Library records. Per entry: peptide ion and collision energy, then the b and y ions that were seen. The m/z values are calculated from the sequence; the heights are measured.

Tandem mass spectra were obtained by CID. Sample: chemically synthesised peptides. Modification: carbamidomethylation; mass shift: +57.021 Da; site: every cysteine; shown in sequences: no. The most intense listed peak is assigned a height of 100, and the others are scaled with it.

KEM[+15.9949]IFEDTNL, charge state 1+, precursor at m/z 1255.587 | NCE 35
405.180	3	b3
462.219	1	y4
518.264	9	b4
591.262	3	y5
665.333	14	b5
738.330	5	y6
794.375	29	b6
851.415	4	y7
909.402	93	b7
998.450	5	y8
1010.450	32	b8
1124.493	100	b9
1127.493	6	y9

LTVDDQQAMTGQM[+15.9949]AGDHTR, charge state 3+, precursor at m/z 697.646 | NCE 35
207.116	1	y3++
215.139	2	b2
276.167	1	y2
293.141	1	y5++
314.207	1	b3
328.659	1	y6++
402.177	1	y7++
413.226	1	y3
429.234	2	b4
466.206	1	y8++
494.717	2	y9++
528.253	1	y4
544.261	2	b5
545.241	4	y10++
585.274	1	y5
610.761	5	y11++
646.280	9	y12++
656.311	1	y6
672.320	1	b6
710.309	4	y13++
774.338	7	y14++
800.378	1	b7
803.346	1	y7
831.852	15	y15++
871.416	1	b8
889.365	58	y16++
908.385	1	b17++
931.405	2	y8
938.899	100	y17++
988.427	1	y9
989.423	15	y18++
1002.456	1	b9
1089.474	1	y10
1103.504	1	b10
1160.525	1	b11
1220.515	1	y11
1288.584	1	b12
1291.552	1	y12
1419.610	1	y13
1435.619	1	b13
1506.656	1	b14

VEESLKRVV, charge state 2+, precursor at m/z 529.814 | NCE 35
217.155	6	y2
229.118	25	b2
251.179	1	y4++
307.721	1	y5++
351.237	8	y6++
358.161	9	b3
373.256	21	y3
415.758	76	y7++
421.740	13	b7++
445.193	4	b4
471.274	41	b8++
480.280	100	y8++
501.351	43	y4
558.277	3	b5
614.435	15	y5
686.372	1	b6
701.467	32	y6
830.509	34	y7
842.473	5	b7
941.541	1	b8
959.552	3	y8

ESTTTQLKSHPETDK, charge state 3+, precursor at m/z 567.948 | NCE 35
217.082	5	b2
262.140	1	y2
295.145	31	y5++
318.130	1	b3
363.187	24	y3
363.674	24	y6++
407.190	11	y7++
419.177	1	b4
445.235	2	b8++
471.238	21	y8++
492.230	2	y4
520.225	2	b5
527.780	29	y9++
557.280	25	b10++
589.283	82	y5
591.809	26	y10++
605.807	2	b11++
642.333	61	y11++
648.284	2	b6
670.328	8	b12++
692.857	35	y12++
720.852	2	b13++
726.342	5	y6
743.381	100	y13++
761.368	2	b7
778.365	84	b14++
786.897	16	y14++
813.374	8	y7
889.463	1	b8
941.469	1	y8
976.495	1	b9
1054.553	1	y9
1113.553	1	b10

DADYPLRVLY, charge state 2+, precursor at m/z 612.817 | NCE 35
182.081	11	y1
187.071	1	b2
295.165	12	y2
302.098	14	b3
332.213	1	y5++
380.739	4	y6++
394.234	5	y3
416.203	2	b7++
462.271	2	y7++
465.162	40	b4
465.738	33	b8++
519.785	3	y8++
522.280	100	b9++
550.335	10	y4
555.303	4	y9++
562.214	4	b5
663.419	3	y5
675.298	5	b6
760.472	72	y6
831.400	13	b7
923.535	9	y7
930.468	28	b8
1038.562	6	y8
1043.552	45	b9
1109.599	1	y9

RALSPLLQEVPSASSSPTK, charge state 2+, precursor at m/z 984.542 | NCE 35
341.230	3	b3
345.213	17	y3
428.262	5	b4
431.219	1	y9++
432.245	6	y4
504.795	2	b9++
519.277	5	y5
525.314	1	b5
545.275	1	y11++
554.330	1	b10++
602.856	1	b11++
606.309	9	y6
609.304	1	y12++
638.398	6	b6
665.846	1	y13++
677.346	6	y7
681.891	1	b13++
722.388	1	y14++
725.407	1	b14++
751.482	16	b7
764.378	4	y8
768.923	1	b15++
770.914	1	y15++
812.439	3	b16++
814.430	2	y16++
860.965	2	b17++
861.431	82	y9
879.541	12	b8
906.491	1	y18++
911.489	2	b18++
960.500	22	y10
1008.584	50	b9
1089.542	8	y11
1107.652	100	b10
1204.705	2	b11
1217.601	7	y12
1291.737	5	b12
1330.685	5	y13
1362.774	15	b13
1449.806	9	b14
1536.838	9	b15
1540.822	6	y15
1623.870	33	b16
1627.854	2	y16
1720.923	1	b17
1740.938	1	y17
1811.975	1	y18

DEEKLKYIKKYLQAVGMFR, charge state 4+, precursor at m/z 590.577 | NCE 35
175.119	1	y1
227.118	1	y3++
245.077	7	b2
248.469	1	b6+++
255.628	1	y4++
305.163	4	y5++
322.187	4	y2
340.518	1	b8+++
340.681	1	y6++
372.200	1	b6++
374.119	3	b3
383.217	1	b9+++
404.710	1	y7++
404.890	1	y10+++
447.588	1	y11+++
453.228	10	y3
453.732	10	b7++
461.252	1	y8++
480.270	1	b11+++
485.283	2	y12+++
502.214	3	b4
510.249	100	y4
510.274	100	b8++
517.964	5	b12+++
539.638	14	y13+++
542.784	2	y9++
560.650	13	b13+++
574.322	2	b9++
582.336	2	y14+++
584.329	1	b14+++
606.832	4	y10++
609.318	32	y5
615.298	6	b5
620.031	7	y15+++
636.359	4	b16+++
638.369	2	b10++
670.879	13	y11++
680.355	31	y6
705.743	32	y17+++
719.901	3	b11++
727.421	8	y12++
743.393	7	b6
748.757	2	y18+++
776.443	13	b12++
808.413	8	y7
808.953	8	y13++
840.472	15	b13++
873.000	1	y14++
875.991	20	b14++
906.457	1	b7
921.497	1	y8
925.525	2	b15++
929.542	1	y15++
954.035	1	b16++
993.590	1	y16++
1019.541	2	b8
1019.556	2	b17++
1084.561	1	y9
1122.632	1	y18++
1147.636	1	b9
1212.656	1	y10
1275.731	1	b10
1340.751	1	y11
1438.794	1	b11

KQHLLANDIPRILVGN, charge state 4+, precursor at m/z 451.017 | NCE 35
129.084	1	b2++
132.078	1	b3+++
133.061	2	y1
169.773	1	b4+++
190.082	7	y2
207.467	1	b5+++
231.147	1	b6+++
254.156	1	b4++
257.161	1	b2
269.161	1	b7+++
289.151	4	y3
307.503	1	b8+++
310.698	1	b5++
336.214	11	y6++
345.198	3	b9+++
346.216	1	b6++
384.740	4	y7++
394.220	1	b3
402.235	1	y4
403.238	1	b7++
429.582	3	b11+++
441.282	1	y8++
460.751	25	b8++
467.277	3	b12+++
498.795	1	y9++
507.304	1	b4
515.319	1	y5
517.293	14	b9++
537.995	100	b14+++
557.002	72	b15+++
591.336	1	y11++
620.388	1	b5
671.420	1	y6
691.425	1	b6
700.412	1	b12++
704.420	1	y13++
756.954	11	b13++
768.473	6	y7
805.468	1	b7
806.488	1	b14++
920.495	1	b8
1033.579	1	b9

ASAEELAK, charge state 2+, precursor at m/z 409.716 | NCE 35
147.113	5	y1
159.076	26	b2
218.150	6	y2
230.114	1	b3
295.163	1	y5++
330.682	13	y6++
359.156	3	b4
374.198	12	y7++
460.277	8	y4
488.199	2	b5
589.319	22	y5
601.283	4	b6
660.356	100	y6
672.320	7	b7
747.388	13	y7

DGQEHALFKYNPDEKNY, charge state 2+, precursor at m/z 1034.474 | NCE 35
296.124	1	y2
301.114	1	b3
424.219	7	y3
430.157	1	b4
553.262	12	y4
567.216	12	b5
595.285	1	b10++
638.253	22	b6
652.307	1	b11++
659.309	1	y10++
668.289	2	y5
700.833	1	b12++
715.851	1	y11++
751.337	30	b7
751.370	30	y12++
758.347	4	b13++
765.341	40	y6
819.899	17	y13++
822.868	11	b14++
879.384	17	y7
884.420	4	y14++
886.916	42	b15++
898.405	35	b8
943.937	34	b16++
948.450	1	y15++
976.961	100	y16++
1026.500	2	b9
1042.448	5	y8
1170.543	21	y9
1189.564	8	b10
1303.607	56	b11
1317.611	25	y10
1400.659	6	b12
1430.695	17	y11
1501.732	13	y12
1515.686	30	b13
1638.791	4	y13
1644.729	13	b14
1767.834	1	y14
1772.824	1	b15
1895.892	1	y15

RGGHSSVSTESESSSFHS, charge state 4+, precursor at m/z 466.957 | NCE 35
136.079	1	b3++
136.742	1	b4+++
165.752	1	b5+++
194.763	1	b6+++
204.609	1	b4++
214.130	1	b2
239.108	1	y4++
243.109	3	y2
248.125	1	b5++
271.151	2	b3
282.624	6	y5++
290.479	2	b9+++
291.641	2	b6++
326.140	22	y6++
333.493	3	b10+++
341.175	4	b7++
362.504	16	b11+++
384.691	7	b8++
390.177	33	y3
390.662	33	y7++
405.518	33	b12+++
408.210	7	b4
434.529	100	b13+++
463.539	1	b14+++
477.209	39	y4
492.550	19	b15+++
495.242	1	b5
499.736	82	b10++
532.225	1	y15+++
541.573	5	b16+++
543.252	49	b11++
549.223	6	y10++
551.233	14	y16+++
564.241	48	y5
570.240	8	y17+++
587.259	48	b17+++
592.739	6	y11++
607.773	54	b12++
642.273	5	y12++
651.273	79	y6
651.289	79	b13++
681.343	2	b7
685.789	4	y13++
729.305	1	y14++
738.321	1	b15++
768.375	2	b8
780.316	4	y7
826.345	1	y16++
867.348	2	y8
869.422	1	b9
998.465	1	b10

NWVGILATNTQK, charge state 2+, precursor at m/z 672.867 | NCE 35
275.171	1	y2
301.130	31	b2
331.677	1	y6++
376.219	7	y3
388.219	1	y7++
400.198	44	b3
457.219	9	b4
473.272	3	y9++
490.262	23	y4
522.806	4	y10++
570.303	27	b5
591.310	42	y5
615.846	9	y11++
662.347	53	y6
683.388	8	b6
754.425	9	b7
775.431	69	y7
855.472	10	b8
888.515	11	y8
945.536	100	y9
969.515	4	b9
1044.605	59	y10
1070.563	3	b10
1198.621	4	b11
1230.684	1	y11